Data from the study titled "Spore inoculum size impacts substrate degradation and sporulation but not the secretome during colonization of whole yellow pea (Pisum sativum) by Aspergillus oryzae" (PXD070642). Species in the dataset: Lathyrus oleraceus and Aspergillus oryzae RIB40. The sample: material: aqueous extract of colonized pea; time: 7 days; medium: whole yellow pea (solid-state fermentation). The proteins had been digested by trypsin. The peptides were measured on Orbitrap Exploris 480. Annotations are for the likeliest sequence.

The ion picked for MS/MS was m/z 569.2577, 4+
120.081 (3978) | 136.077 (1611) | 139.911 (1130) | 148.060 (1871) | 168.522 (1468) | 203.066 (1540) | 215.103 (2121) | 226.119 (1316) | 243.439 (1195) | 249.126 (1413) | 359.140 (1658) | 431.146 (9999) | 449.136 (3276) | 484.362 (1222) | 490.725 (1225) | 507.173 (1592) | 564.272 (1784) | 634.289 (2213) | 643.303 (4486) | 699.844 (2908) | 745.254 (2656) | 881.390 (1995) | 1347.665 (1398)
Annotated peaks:
120.081	imm(F)
203.066	b2
249.126	TF internal
490.725	y8^2
564.272	y9^2
634.289	y11-18^2
643.303	y11^2
699.844	y12^2
745.254	b7-18
881.390	y7
Proposed peptide: SDC[Carbamidomethyl]PDSTLLGTFVENHDNPR
Estimated probability: 90%
Lower-ranked matches: none
Calculated mass: 2273.0019 Da
Precursor error: -0.1 ppm
Intensity explained: 45%
Cleavages seen: 6 of 19
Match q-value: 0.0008
Precursor neutral mass: 2273.002 Da
Residues the ladder does not order: S1-D2, C3-L8, G10-T11, E14-R20